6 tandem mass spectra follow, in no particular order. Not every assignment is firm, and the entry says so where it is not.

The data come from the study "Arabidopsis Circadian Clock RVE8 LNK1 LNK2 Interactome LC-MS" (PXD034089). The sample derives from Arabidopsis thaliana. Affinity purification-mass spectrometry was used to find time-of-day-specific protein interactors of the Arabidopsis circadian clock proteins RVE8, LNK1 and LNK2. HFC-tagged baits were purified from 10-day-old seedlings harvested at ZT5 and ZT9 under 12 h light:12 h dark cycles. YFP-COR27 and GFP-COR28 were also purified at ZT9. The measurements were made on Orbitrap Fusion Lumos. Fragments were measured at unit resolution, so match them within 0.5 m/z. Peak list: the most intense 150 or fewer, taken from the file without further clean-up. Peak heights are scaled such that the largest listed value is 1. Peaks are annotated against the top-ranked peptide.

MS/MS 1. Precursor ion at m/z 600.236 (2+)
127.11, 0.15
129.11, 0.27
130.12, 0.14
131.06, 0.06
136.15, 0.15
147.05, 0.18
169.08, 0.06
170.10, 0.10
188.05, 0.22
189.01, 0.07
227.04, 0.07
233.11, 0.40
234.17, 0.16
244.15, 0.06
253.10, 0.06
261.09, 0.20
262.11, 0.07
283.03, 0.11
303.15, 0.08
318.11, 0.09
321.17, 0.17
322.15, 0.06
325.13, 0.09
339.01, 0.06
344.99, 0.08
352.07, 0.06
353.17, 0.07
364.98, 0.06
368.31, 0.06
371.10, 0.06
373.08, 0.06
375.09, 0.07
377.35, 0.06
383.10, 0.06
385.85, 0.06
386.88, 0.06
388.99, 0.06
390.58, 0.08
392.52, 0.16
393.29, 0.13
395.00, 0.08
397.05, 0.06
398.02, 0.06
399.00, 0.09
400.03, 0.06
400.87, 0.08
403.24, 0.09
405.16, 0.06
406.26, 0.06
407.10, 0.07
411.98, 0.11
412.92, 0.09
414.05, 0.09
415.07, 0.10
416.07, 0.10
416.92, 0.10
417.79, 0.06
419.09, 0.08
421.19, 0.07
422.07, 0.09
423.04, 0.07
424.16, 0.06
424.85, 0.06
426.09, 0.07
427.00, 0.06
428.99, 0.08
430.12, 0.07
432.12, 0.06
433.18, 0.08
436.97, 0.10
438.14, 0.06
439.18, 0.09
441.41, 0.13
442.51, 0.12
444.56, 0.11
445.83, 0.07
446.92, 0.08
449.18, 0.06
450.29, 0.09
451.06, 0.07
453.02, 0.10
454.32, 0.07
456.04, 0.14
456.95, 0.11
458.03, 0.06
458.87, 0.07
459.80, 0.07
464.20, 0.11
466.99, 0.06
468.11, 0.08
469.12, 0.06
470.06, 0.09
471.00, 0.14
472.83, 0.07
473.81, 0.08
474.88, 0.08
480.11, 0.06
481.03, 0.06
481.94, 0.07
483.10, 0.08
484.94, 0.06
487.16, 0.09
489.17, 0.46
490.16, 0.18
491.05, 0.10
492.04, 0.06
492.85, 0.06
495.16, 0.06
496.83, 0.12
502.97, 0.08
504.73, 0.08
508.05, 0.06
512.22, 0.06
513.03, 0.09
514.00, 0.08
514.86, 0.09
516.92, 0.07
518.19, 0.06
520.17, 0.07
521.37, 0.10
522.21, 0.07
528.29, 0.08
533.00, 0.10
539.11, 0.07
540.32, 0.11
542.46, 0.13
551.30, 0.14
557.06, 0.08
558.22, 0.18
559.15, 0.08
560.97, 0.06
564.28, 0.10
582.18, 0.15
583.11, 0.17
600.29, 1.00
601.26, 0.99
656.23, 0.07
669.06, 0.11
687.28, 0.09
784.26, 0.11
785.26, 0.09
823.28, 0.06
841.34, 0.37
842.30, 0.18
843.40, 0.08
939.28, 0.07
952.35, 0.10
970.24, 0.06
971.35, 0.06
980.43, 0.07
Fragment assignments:
m/z 147.05: y1 +K
m/z 234.17: y2 +S
m/z 321.17: y3 +S
m/z 489.17: y5 +PA
m/z 656.23: y6 +S[Phospho]
m/z 785.26: y7 +E
m/z 939.28: y9 +GP
m/z 261.09: b2 +ME
m/z 318.11: b3 +G
m/z 415.07: b4 +P
m/z 129.11: y1-H2O
m/z 558.22: y6-H3PO4
m/z 687.28: y7-H3PO4
m/z 841.34: y9-H3PO4
m/z 233.11: a2
m/z 490.16: y5 M+1
m/z 559.15: y6-H3PO4 M+1
m/z 842.30: y9-H3PO4 M+1
Candidates:
#1 MEGPES[Phospho]PASSK	0.99
Modified residues: phosphorylation on S6
Species: Arabidopsis thaliana
Neutral mass: 1198.457 Da
Stretches of unproven order: M1-E2, P7-A8

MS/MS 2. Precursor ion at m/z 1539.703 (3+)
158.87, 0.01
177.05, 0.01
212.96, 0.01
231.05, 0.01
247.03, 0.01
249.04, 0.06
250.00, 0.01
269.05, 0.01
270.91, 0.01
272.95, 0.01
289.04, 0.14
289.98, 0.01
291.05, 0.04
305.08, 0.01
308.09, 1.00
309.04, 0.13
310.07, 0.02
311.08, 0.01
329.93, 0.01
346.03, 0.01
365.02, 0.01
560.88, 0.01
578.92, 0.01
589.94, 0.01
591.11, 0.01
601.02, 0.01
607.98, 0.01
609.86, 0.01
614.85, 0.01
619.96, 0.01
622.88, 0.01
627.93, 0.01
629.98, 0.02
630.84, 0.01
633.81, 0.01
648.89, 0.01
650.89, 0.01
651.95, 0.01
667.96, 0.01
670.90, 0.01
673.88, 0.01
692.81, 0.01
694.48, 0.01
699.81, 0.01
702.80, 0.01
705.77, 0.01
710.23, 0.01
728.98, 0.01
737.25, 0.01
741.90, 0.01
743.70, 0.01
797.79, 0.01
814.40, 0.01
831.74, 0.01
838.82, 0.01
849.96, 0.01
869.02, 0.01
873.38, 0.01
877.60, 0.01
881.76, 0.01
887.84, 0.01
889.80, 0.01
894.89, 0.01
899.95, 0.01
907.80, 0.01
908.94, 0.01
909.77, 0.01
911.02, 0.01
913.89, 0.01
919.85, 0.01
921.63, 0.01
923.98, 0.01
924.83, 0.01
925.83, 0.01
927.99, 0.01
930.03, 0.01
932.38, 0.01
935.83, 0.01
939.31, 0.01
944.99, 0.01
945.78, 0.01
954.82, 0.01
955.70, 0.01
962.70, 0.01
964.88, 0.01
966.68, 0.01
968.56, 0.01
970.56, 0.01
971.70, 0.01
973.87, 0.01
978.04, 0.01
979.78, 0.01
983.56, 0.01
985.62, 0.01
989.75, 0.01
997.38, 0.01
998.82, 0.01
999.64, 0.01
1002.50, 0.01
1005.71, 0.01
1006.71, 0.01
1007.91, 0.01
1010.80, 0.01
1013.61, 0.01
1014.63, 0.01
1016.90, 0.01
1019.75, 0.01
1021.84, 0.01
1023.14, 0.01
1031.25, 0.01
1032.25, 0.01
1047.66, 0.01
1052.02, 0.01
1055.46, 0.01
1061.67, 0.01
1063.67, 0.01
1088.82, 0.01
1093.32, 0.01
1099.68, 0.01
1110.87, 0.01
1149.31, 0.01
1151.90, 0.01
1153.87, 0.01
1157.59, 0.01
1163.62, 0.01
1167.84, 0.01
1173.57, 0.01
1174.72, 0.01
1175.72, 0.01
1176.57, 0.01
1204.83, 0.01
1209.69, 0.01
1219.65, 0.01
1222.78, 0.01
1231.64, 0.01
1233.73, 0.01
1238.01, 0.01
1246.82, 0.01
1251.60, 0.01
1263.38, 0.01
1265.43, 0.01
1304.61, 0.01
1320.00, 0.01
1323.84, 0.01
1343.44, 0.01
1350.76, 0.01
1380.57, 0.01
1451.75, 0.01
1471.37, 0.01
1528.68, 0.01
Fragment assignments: none made
Candidates: not identified
Neutral mass: 4616.087 Da

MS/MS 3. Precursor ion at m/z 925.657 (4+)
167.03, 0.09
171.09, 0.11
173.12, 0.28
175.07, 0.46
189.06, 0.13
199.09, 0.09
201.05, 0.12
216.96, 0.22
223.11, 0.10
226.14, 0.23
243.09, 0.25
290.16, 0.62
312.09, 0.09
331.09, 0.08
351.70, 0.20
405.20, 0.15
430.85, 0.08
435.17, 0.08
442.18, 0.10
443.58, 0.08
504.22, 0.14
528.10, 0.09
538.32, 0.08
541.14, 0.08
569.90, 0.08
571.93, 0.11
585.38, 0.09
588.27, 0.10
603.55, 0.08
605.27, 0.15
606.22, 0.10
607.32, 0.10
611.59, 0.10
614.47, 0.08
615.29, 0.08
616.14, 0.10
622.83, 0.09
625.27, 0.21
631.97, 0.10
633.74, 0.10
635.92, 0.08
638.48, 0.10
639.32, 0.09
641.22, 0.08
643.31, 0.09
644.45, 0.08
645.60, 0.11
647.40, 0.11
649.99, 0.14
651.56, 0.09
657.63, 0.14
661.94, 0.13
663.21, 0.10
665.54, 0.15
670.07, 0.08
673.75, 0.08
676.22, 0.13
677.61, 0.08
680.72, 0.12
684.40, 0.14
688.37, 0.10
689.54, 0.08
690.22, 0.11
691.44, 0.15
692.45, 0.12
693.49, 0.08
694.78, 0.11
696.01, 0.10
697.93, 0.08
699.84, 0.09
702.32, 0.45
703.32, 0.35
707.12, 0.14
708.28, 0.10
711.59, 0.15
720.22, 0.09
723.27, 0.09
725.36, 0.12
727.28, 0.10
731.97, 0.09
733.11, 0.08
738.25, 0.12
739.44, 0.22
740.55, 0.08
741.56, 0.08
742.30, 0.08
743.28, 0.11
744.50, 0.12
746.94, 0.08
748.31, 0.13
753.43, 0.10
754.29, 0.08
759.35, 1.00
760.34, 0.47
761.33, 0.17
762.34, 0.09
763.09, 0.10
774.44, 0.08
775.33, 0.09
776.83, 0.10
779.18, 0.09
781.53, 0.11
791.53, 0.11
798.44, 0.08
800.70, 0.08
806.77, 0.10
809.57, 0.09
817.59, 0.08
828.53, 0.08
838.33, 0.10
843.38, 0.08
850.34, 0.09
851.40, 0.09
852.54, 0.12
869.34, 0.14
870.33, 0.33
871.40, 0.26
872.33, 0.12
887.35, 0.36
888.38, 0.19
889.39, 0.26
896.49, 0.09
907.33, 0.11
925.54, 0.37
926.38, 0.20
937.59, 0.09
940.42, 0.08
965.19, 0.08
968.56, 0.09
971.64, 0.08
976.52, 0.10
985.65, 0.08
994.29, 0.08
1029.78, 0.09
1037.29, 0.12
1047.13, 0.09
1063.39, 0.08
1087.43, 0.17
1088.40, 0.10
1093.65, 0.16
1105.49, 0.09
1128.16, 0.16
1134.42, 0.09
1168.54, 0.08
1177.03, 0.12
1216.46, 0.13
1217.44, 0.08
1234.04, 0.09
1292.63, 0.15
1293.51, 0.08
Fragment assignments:
m/z 175.07: y1 +R
m/z 290.16: y2 +D
m/z 504.22: y4 +VD
m/z 605.27: y5 +T
m/z 702.32: y6 +P
m/z 759.35: y7 +G
m/z 887.35: y8 +Q
m/z 1087.43: y10 +SL
m/z 1216.46: y11 +E
m/z 216.96: b2 +SE
m/z 331.09: b3 +N
m/z 723.27: b6 +KPS[Phospho]
m/z 907.33: b8 +PS
m/z 633.74: b12++
m/z 588.27: y5-NH3
m/z 742.30: y7-NH3
m/z 869.34: y8-H2O
m/z 870.33: y8-NH3
m/z 442.18: b4-NH3
m/z 625.27: b6-H3PO4
m/z 1134.42: b11-H2O
m/z 1168.54: b12-H3PO4
m/z 774.44: b15-H3PO4++
m/z 189.06: a2
m/z 405.20: y3 or b8-H3PO4++
m/z 760.34: y7 M+1
m/z 888.38: y8 M+1
m/z 1088.40: y10 M+1
Candidates:
#1 SENKPS[Phospho]PSSASNESYTSNHAQSIESLQGPTVDDR	0.75
#2 SENKPSPS[Phospho]SASNESYTSNHAQSIESLQGPTVDDR	0.10
#3 SENKPSPSS[Phospho]ASNESYTSNHAQSIESLQGPTVDDR	0.05
These differ only in where the modification sits.
Species: Arabidopsis thaliana
Neutral mass: 3698.599 Da

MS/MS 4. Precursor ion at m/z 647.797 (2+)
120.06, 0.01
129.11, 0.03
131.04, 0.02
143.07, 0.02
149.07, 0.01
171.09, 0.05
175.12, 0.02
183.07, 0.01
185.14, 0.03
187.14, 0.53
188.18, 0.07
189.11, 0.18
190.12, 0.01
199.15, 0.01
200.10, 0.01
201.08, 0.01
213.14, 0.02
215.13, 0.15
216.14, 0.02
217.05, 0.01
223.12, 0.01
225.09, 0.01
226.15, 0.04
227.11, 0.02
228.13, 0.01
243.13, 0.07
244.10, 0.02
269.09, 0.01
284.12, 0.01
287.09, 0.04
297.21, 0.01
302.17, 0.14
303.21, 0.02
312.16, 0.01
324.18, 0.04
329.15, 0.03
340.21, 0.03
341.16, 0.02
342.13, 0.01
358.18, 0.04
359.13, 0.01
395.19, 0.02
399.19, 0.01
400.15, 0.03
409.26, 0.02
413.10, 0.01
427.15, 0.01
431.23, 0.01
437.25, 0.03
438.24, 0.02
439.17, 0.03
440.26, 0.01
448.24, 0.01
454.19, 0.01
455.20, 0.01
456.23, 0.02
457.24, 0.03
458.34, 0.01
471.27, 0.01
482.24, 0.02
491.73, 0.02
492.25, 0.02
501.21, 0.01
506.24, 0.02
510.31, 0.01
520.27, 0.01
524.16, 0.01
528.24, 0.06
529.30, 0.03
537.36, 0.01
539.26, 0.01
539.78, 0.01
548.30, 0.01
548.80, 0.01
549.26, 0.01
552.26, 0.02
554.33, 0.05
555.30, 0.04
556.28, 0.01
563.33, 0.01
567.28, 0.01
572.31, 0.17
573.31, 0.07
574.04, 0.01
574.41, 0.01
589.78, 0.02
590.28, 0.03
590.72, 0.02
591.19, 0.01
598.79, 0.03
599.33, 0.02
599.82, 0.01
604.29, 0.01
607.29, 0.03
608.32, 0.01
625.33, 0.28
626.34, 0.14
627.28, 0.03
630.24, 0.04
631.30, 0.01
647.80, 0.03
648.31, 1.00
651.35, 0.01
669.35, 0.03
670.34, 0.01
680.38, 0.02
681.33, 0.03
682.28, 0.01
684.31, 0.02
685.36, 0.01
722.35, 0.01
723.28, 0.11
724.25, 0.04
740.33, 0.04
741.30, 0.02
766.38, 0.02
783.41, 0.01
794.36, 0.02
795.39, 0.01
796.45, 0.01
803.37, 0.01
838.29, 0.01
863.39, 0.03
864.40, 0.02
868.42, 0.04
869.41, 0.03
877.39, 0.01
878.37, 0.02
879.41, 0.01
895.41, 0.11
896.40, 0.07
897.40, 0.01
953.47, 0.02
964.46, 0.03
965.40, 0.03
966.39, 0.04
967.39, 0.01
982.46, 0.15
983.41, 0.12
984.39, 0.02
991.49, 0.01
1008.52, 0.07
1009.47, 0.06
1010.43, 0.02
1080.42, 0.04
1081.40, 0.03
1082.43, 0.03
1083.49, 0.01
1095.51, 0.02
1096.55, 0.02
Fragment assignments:
m/z 200.10: y1 +T[Phospho]
m/z 287.09: y2 +S
m/z 400.15: y3 +I
m/z 723.28: y6 +PPE
m/z 838.29: y7 +D
m/z 966.39: y8 +K
m/z 1080.42: y9 +N
m/z 215.13: b2 +TL
m/z 329.15: b3 +N
m/z 457.24: b4 +K
m/z 572.31: b5 +D
m/z 669.35: b6 +P
m/z 766.38: b7 +P
m/z 895.41: b8 +E
m/z 1008.52: b9 +I
m/z 189.11: y2-H3PO4
m/z 269.09: y2-H2O
m/z 302.17: y3-H3PO4
m/z 431.23: y4-H3PO4
m/z 528.24: y5-H3PO4
m/z 625.33: y6-H3PO4
m/z 740.33: y7-H3PO4
m/z 868.42: y8-H3PO4
m/z 982.46: y9-H3PO4
m/z 312.16: b3-NH3
m/z 554.33: b5-H2O
m/z 651.35: b6-H2O
m/z 877.39: b8-H2O
m/z 878.37: b8-NH3
m/z 991.49: b9-NH3
m/z 187.14: a2
m/z 458.34: b4 M+1
m/z 573.31: b5 M+1
m/z 670.34: b6 M+1
m/z 724.25: y6 M+1
m/z 741.30: y7-H3PO4 M+1
m/z 879.41: b8-NH3 M+1
m/z 896.40: b8 M+1
m/z 967.39: y8 M+1
m/z 1081.40: y9 M+1
Candidates:
#1 TLNKDPPEIST[Phospho]	0.70
#2 TLNKDPPEIS[Phospho]T	0.30
These differ only in where the modification sits.
Species: Arabidopsis thaliana
Neutral mass: 1293.579 Da

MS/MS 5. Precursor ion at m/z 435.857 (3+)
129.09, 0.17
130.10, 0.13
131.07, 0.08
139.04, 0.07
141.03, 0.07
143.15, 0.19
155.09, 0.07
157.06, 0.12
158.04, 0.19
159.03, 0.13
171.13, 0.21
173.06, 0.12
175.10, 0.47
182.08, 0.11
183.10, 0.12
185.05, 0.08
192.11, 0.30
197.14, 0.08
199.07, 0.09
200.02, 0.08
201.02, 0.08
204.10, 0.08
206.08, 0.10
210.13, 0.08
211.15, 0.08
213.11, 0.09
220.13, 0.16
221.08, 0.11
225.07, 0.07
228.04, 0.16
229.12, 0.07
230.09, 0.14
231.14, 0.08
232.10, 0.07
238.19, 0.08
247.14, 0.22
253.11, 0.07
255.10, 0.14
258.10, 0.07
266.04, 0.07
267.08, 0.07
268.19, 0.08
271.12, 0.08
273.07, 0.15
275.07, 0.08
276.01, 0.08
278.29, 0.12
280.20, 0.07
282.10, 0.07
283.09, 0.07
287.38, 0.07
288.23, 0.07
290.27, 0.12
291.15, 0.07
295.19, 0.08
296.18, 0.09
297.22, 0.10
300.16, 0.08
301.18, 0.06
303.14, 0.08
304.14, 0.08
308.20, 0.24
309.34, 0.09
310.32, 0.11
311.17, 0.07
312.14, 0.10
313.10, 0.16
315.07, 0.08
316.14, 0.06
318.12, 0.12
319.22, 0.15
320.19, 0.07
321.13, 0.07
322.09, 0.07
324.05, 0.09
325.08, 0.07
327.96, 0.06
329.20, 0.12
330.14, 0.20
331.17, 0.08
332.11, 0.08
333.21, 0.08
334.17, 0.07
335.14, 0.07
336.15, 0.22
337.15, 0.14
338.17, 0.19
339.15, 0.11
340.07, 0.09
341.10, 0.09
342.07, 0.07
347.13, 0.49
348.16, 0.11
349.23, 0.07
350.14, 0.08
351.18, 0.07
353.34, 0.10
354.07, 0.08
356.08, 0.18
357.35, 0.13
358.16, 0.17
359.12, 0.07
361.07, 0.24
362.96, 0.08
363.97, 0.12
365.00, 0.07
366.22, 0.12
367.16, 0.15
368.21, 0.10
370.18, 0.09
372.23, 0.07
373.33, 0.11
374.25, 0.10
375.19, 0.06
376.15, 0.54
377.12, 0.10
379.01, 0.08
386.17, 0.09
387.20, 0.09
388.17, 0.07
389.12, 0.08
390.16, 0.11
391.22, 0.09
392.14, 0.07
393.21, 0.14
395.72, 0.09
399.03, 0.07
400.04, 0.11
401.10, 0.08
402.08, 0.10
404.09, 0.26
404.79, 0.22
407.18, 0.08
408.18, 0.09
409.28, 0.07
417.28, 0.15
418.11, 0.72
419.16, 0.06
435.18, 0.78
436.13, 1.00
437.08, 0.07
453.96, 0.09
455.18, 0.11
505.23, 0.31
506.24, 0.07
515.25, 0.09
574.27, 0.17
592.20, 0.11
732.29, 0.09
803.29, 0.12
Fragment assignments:
m/z 175.10: y1 +R
m/z 276.01: y2 +T
m/z 347.13: y3 +A
m/z 404.09: y4 +G
m/z 574.27: y6 +LG
m/z 803.29: y8 +QT
m/z 315.07: b2 +M[Oxidation]S[Phospho]
Candidates:
#1 M[Oxidation]S[Phospho]TSQTLGGATR	0.55
#2 M[Oxidation]STS[Phospho]QTLGGATR	0.30
#3 M[Oxidation]ST[Phospho]SQTLGGATR	0.10
These differ only in where the modification sits.
Species: Arabidopsis thaliana
Neutral mass: 1304.549 Da

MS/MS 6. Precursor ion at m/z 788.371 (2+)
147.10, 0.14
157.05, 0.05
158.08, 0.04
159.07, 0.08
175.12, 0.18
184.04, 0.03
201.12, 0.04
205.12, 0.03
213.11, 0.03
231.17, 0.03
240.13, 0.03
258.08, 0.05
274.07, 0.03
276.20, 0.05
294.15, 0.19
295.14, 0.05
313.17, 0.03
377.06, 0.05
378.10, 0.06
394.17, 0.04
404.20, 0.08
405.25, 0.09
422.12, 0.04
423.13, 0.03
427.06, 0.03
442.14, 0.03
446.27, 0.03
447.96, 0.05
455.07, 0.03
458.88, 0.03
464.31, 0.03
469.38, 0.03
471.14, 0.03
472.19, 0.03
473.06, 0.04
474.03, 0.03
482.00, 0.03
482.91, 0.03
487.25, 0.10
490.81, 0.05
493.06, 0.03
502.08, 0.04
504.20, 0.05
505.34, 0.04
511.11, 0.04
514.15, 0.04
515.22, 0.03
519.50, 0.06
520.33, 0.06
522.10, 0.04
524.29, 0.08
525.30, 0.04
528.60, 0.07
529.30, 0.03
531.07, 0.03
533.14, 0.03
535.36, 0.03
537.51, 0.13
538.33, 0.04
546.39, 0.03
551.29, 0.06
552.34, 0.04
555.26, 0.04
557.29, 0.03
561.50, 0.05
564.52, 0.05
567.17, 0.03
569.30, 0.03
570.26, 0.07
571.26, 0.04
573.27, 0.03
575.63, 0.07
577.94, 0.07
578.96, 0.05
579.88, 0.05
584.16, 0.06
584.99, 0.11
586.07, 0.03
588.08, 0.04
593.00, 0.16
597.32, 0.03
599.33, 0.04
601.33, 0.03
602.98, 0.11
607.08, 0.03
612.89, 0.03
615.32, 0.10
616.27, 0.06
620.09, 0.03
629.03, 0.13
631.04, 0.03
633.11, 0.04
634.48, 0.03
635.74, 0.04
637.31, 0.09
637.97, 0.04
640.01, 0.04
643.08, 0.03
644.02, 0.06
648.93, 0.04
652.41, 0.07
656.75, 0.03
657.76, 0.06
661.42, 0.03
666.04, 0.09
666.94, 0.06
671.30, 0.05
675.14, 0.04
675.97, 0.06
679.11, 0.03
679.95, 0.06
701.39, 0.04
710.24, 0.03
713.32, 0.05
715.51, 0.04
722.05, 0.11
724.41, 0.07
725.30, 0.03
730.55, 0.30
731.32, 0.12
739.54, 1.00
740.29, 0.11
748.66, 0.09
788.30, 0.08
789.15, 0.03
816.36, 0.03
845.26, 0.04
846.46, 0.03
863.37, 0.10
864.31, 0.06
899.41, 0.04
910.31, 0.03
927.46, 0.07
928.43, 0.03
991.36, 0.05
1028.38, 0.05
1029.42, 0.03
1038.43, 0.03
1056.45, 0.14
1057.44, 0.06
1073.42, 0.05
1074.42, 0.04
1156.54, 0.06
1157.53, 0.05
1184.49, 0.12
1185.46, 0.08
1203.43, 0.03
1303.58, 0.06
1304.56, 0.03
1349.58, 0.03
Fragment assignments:
m/z 147.10: y1 +K
m/z 294.15: y2 +F
m/z 422.12: y3 +Q
m/z 551.29: y4 +E
m/z 863.37: y7 +PSQ
m/z 602.98: y10++ +GRK
m/z 205.12: b2 +FG
m/z 584.99: b5 +S[Phospho]GR
m/z 713.32: b6 +K
m/z 405.25: y3-NH3
m/z 637.31: y11-H3PO4++
m/z 666.04: y12-H3PO4++
m/z 274.07: b3-H3PO4
m/z 487.25: b5-H3PO4
m/z 567.17: b5-H2O
m/z 615.32: b6-H3PO4
m/z 927.46: b9-H3PO4
m/z 1056.45: b10-H3PO4
m/z 1184.49: b11-H3PO4
m/z 593.00: b11-H3PO4++
m/z 739.54: precursor-H3PO4++
m/z 586.07: b5 M+1
m/z 864.31: y7 M+1
m/z 928.43: b9-H3PO4 M+1
m/z 1057.44: b10-H3PO4 M+1
m/z 1185.46: b11-H3PO4 M+1
Candidates:
#1 FGS[Phospho]GRKPSQEQFK	0.95
Modified residues: phosphorylation on S3
Species: Arabidopsis thaliana
Neutral mass: 1574.727 Da
Stretches of unproven order: F1-G2, G4-R5, P7-Q9